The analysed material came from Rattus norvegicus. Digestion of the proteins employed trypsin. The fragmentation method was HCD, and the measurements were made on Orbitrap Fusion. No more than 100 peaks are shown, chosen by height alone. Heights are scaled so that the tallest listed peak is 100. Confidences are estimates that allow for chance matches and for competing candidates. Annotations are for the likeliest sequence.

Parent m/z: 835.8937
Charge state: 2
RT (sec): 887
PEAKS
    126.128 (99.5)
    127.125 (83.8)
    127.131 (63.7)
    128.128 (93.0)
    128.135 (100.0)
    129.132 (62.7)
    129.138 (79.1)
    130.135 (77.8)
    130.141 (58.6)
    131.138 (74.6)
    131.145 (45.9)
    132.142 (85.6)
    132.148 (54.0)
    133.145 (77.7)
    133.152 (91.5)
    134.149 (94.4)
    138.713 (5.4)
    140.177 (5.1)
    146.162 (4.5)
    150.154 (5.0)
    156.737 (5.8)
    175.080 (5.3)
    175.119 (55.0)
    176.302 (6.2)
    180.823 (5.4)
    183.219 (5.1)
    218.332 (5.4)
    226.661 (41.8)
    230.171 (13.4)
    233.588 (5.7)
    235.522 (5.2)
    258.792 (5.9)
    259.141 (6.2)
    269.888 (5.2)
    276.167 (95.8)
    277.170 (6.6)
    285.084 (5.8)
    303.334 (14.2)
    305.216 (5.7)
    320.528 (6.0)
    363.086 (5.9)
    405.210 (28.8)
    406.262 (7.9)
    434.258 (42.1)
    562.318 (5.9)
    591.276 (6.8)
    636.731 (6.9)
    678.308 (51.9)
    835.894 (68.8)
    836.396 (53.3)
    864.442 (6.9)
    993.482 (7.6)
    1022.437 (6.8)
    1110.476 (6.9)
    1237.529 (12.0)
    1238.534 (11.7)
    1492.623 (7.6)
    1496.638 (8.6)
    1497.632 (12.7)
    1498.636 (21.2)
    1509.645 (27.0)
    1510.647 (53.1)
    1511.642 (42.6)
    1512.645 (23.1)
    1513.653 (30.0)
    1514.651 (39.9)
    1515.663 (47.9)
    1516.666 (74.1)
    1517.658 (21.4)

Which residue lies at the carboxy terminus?
R (arginine).

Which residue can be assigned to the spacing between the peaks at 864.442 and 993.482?
Subtraction gives 129.040, which matches the residue mass of glutamate (E) (129.043).

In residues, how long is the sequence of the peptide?
The peptide is 12 residues long.

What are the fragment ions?
reporter ion 126.128
reporter ion 127.125
reporter ion 127.131
reporter ion 128.128
reporter ion 128.135
reporter ion 129.132
reporter ion 129.138
reporter ion 130.135
reporter ion 130.141
reporter ion 131.138
reporter ion 131.145
reporter ion 132.142
reporter ion 132.148
reporter ion 133.145
reporter ion 133.152
reporter ion 134.149
y1 175.119
y2-NH3 259.141
y2 276.167
y2 isotope 277.170
cleaved tag 305.216
y3 405.210
a1 406.262
b1 434.258
b2 562.318
y5 591.276
y6 678.308
parent++ 835.894
parent++ isotope 836.396
b5 864.442
b6 993.482
y9 1022.437
y11 1237.529
y11 isotope 1238.534

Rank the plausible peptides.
{"(tmtpro)-EQSSQESGEETR": "99%"}

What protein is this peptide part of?
Secretogranin-1 (Chgb, O35314), residues 230 to 241.

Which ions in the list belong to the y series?
y1, y2, y3, y5, y6, y9 and y11.

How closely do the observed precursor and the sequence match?
The calculated m/z is 835.8931, so the error is +0.8 ppm.